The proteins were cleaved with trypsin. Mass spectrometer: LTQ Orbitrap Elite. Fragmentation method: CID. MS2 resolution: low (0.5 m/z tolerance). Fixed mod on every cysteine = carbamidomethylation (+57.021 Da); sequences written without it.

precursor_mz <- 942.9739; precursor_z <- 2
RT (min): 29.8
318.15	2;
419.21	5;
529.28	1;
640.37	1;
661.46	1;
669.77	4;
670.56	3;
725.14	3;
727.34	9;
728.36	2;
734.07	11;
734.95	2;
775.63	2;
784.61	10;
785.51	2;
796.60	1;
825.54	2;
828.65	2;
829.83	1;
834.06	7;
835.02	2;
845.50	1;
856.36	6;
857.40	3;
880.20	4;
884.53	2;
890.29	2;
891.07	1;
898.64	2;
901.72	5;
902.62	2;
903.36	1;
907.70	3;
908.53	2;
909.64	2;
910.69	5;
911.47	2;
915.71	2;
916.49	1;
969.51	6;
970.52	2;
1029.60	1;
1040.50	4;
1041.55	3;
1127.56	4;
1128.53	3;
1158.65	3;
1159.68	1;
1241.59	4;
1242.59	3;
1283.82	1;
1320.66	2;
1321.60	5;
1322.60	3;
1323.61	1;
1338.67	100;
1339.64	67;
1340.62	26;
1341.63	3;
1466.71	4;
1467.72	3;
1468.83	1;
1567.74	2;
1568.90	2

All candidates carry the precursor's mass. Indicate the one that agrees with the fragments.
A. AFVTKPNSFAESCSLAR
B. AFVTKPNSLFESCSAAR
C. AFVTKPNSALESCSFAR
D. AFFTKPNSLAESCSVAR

Choose C, AFVTKPNSALESCSFAR. Match counts for b and y ions: 16 for A, 18 for B, 21 for C and 4 for D.

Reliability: very likely, 90%
Fragment matches: b4 419.21; y12 2+ 669.77; y6 727.34; y6 iso1 728.36; y13 2+ 734.07; y14 2+ 784.61; y15 2+ 834.06; b8 845.50; y7 856.36; y7 iso1 857.40; y16 2+ 907.70; y8 969.51; y8 iso1 970.52; b10 1029.60; y9 1040.50; y9 iso1 1041.55; y10 1127.56; y10 iso1 1128.53; b11 1158.65; b11 iso1 1159.68; y11 1241.59; y11 iso1 1242.59; y12-H2O 1320.66; y12-NH3 1321.60; y12-NH3 iso1 1322.60; y12 1338.67; y12 iso1 1339.64; y13 1466.71; y13 iso1 1467.72; y14 1567.74; y14 iso1 1568.90